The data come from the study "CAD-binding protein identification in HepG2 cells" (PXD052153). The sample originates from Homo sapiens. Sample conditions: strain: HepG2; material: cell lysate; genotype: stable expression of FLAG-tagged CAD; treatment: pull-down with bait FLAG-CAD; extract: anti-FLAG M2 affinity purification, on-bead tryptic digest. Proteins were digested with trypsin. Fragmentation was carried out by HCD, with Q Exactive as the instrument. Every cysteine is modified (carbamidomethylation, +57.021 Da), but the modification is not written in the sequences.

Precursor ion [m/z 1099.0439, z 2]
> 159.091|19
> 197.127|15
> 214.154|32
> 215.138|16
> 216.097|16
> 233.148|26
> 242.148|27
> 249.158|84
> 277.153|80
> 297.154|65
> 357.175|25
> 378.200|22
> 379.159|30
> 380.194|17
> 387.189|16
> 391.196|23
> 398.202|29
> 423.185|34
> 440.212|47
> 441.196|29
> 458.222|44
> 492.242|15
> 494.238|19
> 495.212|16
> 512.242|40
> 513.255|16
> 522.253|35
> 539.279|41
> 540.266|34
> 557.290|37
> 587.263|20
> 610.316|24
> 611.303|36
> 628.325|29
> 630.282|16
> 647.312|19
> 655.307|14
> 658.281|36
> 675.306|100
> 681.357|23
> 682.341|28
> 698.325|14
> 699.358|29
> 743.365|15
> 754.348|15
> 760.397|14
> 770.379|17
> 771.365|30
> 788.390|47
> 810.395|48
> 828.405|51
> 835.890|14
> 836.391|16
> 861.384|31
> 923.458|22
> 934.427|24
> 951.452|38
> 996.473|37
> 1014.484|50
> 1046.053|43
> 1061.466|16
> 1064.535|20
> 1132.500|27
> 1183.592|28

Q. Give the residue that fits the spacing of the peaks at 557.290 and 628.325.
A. The peaks are 71.035 apart, matching alanine (A) with residue mass 71.037.

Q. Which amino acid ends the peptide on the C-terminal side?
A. It is threonine (T).

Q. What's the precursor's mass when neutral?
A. 2196.073 Da, from (m/z − 1.00728) × 2.

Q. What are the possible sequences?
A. QIDTVAAEWPAQTNYLYLT
Posterior probability: 99%

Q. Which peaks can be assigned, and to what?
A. y2 = 233.148, y10 = 1183.592, b2 = 242.148, b3 = 357.175, b4 = 458.222, b5 = 557.290, b6 = 628.325, b7 = 699.358, b8 = 828.405, b9 = 1014.484, y2-H2O = 215.138, y3-H2O = 378.200, b4-H2O = 440.212, b4-NH3 = 441.196, b5-H2O = 539.279, b5-NH3 = 540.266, b6-H2O = 610.316, b6-NH3 = 611.303, b7-H2O = 681.357, b7-NH3 = 682.341, b8-H2O = 810.395, b9-H2O = 996.473, a2 = 214.154, internal-TN = 216.097, internal-YL-CO = 249.158, internal-YL = 277.153, internal-PAQ = 297.154, internal-TNY = 379.159, internal-NYL = 391.196, internal-PAQT = 398.202, internal-TNYL = 492.242, internal-PAQTN = 512.242, internal-PAQTNY = 675.306, imm(W) = 159.091

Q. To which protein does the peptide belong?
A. Multifunctional protein CAD (CAD, P27708), residues 902 to 920.

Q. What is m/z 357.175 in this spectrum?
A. What appears at m/z 357.175 is b3, namely the first 3 residues (QID), charge 1+.